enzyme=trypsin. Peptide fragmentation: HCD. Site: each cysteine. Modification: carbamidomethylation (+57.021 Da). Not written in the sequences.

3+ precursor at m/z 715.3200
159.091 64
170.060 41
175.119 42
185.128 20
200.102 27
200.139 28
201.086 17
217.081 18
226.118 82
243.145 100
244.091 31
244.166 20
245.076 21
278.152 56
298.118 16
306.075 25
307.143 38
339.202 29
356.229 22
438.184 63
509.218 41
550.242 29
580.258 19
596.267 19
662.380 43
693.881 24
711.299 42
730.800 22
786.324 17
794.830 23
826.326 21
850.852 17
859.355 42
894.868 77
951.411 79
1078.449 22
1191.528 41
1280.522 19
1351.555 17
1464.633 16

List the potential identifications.
(carb)-AKLAEQAERYDDMAACMK (prob. 0.90)

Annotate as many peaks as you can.
243.145 -> b2 | 226.118 -> b2-17 | 951.411 -> y16^2+ | 894.868 -> y15^2+ | 438.184 -> y3 | 278.152 -> y2 | 711.299 -> y6 | 859.355 -> y14^2+ | 509.218 -> y4 | 339.202 -> b3-17 | 200.102 -> internal QA | 794.830 -> y13^2+ | 730.800 -> y12^2+ | 356.229 -> b3 | 826.326 -> y7 | 185.128 -> internal LA | 580.258 -> y5 | 201.086 -> internal AE | 786.324 -> y13-17^2+

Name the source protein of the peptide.
14-3-3 protein zeta/delta (YWHAZ, P63104), residues 10 to 27.

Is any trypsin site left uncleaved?
2 altogether: after K2 and R9.